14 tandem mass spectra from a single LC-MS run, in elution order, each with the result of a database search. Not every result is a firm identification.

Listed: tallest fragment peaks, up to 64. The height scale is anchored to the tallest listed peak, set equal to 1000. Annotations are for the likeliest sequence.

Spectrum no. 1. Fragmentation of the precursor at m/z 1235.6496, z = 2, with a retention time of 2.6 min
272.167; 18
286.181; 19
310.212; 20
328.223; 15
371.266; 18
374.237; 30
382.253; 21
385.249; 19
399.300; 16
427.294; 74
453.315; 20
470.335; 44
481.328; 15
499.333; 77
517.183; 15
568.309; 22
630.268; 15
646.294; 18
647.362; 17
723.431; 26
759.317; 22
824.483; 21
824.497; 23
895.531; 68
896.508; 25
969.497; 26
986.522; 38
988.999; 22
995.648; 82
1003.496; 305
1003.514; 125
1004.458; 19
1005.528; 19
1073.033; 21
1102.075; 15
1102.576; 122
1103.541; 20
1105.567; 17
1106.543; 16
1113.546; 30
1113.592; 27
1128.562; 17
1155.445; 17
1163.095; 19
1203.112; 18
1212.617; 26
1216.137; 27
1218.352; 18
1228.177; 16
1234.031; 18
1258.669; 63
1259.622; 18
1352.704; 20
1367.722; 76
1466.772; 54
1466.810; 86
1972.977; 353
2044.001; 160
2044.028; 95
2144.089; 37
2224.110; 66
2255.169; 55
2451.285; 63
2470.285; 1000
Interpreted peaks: -
Top hit: no reliable match
Precursor neutral mass: 2469.285 Da
Several fragments fit a peptide of similar m/z: TLIVAPQTAGC(cam)VGVVPMQC(cam)LQVK (2+, m/z 1235.15): b3 328.223, y3 374.237, b4 427.294, b8 824.483, b9 895.531, y9 1102.576, y11 1258.669, b15 1466.810, y21 2255.169

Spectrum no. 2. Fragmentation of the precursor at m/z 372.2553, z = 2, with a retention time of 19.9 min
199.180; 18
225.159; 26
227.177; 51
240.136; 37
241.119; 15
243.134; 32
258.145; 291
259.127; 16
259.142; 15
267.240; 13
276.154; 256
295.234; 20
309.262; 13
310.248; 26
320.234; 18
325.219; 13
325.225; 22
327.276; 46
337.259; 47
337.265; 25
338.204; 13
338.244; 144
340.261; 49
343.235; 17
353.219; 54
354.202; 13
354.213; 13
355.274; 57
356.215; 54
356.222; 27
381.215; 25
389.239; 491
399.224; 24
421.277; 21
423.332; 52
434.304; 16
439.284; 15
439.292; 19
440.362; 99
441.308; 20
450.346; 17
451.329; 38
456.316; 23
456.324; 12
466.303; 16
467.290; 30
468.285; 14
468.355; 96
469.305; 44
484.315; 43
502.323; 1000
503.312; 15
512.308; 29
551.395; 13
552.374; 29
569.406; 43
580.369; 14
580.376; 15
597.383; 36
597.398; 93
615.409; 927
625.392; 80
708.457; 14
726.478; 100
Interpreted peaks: -
Top hit: unknown
Precursor neutral mass: 742.496 Da

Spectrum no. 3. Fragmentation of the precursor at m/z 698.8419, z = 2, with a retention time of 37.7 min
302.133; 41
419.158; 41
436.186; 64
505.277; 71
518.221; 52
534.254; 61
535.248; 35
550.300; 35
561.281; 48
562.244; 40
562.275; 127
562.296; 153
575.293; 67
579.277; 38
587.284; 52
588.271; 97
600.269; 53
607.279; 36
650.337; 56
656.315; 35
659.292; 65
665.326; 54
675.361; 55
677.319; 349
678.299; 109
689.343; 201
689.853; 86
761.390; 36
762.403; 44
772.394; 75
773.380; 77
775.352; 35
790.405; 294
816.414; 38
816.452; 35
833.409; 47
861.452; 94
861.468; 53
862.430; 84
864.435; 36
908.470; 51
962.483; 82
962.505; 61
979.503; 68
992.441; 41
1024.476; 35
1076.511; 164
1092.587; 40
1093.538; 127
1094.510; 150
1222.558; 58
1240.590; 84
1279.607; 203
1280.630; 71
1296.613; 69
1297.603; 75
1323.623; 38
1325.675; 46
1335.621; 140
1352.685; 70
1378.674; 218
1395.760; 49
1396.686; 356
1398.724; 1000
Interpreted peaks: -
Top hit: unknown
Precursor neutral mass: 1395.669 Da

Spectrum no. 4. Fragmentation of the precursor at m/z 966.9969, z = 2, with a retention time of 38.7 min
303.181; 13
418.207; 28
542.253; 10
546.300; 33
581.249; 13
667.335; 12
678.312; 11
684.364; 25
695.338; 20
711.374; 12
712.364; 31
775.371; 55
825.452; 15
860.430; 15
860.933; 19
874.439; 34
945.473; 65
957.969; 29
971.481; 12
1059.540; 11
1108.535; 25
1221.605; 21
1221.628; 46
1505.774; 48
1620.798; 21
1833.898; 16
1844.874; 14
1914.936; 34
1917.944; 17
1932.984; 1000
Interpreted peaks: -
Top hit: no reliable match
Precursor neutral mass: 1931.979 Da

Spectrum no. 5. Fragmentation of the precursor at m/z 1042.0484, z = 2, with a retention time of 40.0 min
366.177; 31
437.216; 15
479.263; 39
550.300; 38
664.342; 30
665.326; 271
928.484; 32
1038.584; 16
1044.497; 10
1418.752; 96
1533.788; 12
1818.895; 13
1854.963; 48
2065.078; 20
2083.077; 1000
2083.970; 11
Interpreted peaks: -
Top hit: not identified
Precursor neutral mass: 2082.082 Da

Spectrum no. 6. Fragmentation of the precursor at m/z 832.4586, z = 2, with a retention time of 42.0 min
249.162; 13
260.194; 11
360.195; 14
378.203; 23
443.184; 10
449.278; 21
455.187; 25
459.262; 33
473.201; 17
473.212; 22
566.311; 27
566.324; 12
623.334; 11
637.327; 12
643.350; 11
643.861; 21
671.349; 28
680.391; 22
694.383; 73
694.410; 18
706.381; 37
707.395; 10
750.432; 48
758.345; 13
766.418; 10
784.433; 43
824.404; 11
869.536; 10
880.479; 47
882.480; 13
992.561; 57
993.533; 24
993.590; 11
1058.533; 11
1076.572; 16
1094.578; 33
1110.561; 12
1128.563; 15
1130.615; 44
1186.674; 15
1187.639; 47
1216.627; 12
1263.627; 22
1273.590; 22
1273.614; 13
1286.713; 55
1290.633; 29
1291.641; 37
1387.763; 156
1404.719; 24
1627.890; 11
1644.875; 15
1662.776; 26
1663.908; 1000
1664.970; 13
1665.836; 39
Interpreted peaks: -
Top hit: unknown
Precursor neutral mass: 1662.903 Da

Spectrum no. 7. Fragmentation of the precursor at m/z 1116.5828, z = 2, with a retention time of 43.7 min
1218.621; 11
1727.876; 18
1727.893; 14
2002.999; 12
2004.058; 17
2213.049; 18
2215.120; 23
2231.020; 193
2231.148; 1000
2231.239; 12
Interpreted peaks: -
Top hit: not identified
Precursor neutral mass: 2231.151 Da

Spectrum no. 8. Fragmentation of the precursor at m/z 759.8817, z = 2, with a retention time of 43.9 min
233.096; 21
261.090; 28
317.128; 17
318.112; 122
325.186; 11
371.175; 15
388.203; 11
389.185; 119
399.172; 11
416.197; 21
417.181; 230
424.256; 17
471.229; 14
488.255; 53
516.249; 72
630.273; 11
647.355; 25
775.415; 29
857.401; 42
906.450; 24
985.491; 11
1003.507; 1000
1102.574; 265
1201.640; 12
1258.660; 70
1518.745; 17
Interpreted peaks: -
Top hit: none found
Precursor neutral mass: 1517.749 Da

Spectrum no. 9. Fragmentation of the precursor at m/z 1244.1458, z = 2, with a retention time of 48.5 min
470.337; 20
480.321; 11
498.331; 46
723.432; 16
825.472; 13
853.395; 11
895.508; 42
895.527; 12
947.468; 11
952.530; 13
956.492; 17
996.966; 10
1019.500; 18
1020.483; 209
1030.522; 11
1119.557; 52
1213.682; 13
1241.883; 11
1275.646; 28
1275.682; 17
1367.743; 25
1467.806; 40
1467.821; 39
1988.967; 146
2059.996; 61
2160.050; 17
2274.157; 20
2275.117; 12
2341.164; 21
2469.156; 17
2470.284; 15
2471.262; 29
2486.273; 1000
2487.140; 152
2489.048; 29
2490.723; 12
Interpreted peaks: -
Top hit: unknown
Precursor neutral mass: 2486.277 Da

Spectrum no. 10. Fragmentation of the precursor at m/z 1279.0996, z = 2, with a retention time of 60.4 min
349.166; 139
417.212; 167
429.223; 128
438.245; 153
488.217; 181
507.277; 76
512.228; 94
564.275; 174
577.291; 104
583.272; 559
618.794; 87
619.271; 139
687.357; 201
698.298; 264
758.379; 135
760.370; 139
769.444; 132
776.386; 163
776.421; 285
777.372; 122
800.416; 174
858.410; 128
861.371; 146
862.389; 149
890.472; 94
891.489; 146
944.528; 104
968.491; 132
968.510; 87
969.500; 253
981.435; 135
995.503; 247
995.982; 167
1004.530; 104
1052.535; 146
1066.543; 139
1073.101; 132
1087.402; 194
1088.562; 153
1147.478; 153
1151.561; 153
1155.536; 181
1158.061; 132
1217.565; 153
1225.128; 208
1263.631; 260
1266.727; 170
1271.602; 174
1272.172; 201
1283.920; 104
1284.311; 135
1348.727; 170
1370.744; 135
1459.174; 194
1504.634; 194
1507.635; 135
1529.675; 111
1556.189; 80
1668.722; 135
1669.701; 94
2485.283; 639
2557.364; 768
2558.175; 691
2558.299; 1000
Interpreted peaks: -
Top hit: unidentified
Precursor neutral mass: 2556.185 Da

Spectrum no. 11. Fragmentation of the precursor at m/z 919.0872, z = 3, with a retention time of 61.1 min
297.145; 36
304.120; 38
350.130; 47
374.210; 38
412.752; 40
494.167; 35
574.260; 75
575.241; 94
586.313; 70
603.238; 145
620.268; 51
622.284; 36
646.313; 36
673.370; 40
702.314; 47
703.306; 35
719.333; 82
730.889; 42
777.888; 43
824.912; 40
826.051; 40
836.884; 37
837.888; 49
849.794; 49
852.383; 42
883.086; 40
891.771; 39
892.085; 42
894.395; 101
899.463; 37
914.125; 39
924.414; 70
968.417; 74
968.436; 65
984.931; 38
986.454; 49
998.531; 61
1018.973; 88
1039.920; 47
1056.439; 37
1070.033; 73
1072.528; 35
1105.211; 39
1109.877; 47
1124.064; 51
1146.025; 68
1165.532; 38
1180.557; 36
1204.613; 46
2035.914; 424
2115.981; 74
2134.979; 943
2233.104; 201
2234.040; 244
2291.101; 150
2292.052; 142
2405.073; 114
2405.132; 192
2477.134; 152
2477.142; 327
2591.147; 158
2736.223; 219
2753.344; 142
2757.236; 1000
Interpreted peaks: -
Top hit: unknown
Precursor neutral mass: 2754.240 Da
Several fragments fit a peptide of similar m/z: YDANGVVTFDTQDTGFVHSSYGM(ox)VK (3+, m/z 918.74): b6 620.268, b7 719.333, y18 2035.914, y19 2134.979, y20 2234.040

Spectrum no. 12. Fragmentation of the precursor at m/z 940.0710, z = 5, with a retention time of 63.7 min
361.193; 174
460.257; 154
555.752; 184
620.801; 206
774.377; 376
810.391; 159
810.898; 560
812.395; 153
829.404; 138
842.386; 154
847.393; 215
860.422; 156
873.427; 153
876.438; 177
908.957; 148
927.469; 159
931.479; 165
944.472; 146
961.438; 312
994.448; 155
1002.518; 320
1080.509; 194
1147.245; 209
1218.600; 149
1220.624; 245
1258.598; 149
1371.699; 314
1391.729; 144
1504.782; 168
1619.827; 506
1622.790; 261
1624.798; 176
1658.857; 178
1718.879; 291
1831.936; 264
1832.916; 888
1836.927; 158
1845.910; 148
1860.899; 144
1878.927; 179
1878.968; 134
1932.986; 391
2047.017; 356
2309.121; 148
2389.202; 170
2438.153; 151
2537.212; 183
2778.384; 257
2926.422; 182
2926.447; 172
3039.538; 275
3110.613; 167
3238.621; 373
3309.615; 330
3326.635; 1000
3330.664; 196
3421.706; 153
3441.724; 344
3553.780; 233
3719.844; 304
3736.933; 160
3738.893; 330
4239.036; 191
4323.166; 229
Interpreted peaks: -
Top hit: unidentified
Precursor neutral mass: 4695.319 Da

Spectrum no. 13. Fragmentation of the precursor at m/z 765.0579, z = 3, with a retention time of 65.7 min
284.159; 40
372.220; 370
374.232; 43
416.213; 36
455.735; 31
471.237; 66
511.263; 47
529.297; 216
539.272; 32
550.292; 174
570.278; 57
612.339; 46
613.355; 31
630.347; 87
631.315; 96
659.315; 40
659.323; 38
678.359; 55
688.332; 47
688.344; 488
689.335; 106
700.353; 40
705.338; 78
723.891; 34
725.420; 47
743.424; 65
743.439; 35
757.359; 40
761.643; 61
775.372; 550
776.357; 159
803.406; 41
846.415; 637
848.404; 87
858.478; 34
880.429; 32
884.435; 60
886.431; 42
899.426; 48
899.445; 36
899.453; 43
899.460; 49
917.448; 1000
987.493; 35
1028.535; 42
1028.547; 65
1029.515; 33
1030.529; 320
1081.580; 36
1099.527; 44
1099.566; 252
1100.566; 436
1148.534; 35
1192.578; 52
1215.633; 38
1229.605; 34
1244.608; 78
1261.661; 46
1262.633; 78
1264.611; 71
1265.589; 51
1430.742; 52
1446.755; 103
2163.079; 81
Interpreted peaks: -
Top hit: none found
Precursor neutral mass: 2292.152 Da
Several fragments fit a peptide of similar m/z: ITSQVTLNGNAYIAASGC(cam)VPQK (3+, m/z 764.73): b5 529.297, b6 630.347, y6 688.344, y7 775.372, y8 846.415, y9 917.448, b10 1028.535, y10 1030.529, b12 1262.633, b14 1446.755

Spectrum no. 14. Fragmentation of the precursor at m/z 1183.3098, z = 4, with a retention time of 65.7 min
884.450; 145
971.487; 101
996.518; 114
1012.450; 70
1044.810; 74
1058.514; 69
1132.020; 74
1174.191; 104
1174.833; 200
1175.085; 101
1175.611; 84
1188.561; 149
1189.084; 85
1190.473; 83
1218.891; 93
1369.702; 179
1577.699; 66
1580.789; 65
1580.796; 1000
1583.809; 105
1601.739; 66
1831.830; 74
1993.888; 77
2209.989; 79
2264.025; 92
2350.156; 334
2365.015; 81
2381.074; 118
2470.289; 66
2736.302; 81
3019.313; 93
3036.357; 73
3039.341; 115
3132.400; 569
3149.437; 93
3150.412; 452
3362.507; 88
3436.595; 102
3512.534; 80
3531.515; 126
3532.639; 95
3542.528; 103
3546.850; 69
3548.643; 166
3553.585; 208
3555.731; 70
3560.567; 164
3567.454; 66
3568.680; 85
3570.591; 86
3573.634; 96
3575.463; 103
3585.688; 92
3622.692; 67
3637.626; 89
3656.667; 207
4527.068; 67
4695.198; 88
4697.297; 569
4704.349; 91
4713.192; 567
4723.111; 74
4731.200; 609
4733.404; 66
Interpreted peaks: -
Top hit: no confident match
Precursor neutral mass: 4729.210 Da

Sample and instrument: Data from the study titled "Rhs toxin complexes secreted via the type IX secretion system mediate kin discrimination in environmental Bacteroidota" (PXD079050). The sample was obtained from Chryseobacterium nematophagum. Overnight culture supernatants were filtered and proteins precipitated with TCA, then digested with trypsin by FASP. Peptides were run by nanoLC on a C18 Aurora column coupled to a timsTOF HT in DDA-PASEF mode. Cleaved with trypsin. The mass spectrometer was timsTOF HT.